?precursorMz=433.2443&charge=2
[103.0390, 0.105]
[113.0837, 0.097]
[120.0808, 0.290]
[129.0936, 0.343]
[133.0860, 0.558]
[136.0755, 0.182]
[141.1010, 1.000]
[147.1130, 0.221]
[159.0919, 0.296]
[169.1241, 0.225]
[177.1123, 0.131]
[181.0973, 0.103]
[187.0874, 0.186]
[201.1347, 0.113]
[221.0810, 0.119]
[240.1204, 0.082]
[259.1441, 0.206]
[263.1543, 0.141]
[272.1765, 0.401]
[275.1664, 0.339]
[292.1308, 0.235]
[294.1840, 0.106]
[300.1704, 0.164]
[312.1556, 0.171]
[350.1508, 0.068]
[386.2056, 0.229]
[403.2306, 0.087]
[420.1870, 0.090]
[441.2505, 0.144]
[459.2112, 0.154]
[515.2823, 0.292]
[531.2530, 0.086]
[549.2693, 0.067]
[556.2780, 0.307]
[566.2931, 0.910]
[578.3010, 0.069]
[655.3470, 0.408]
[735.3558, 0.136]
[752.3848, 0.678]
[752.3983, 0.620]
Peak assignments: 147.1130: y1 +K, 294.1840: y2 +F, 441.2505: y3 +F, 556.2780: y4 +D, 655.3470: y5 +V, 752.3983: y6 +P, 312.1556: int PVD, 120.0808: imm F
Assignment: LPVDFFK
Confidence in the match: confident, 99%
Other contenders: none
PTMs: none; Formula: C44H64N8O10; Calculated monoisotopic mass: 864.4745 Da; Error: -0.6 ppm; Intensity explained: 22%; Backbone bonds with an ion: 6 of 6; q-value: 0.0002

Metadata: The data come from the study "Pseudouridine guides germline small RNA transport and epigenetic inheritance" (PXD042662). Sample organism: Arabidopsis thaliana. Conditions of this sample: extract: anti-GFP immunoprecipitation. Digestion enzyme: trypsin. Tandem mass spectra were obtained on Orbitrap Exploris 480.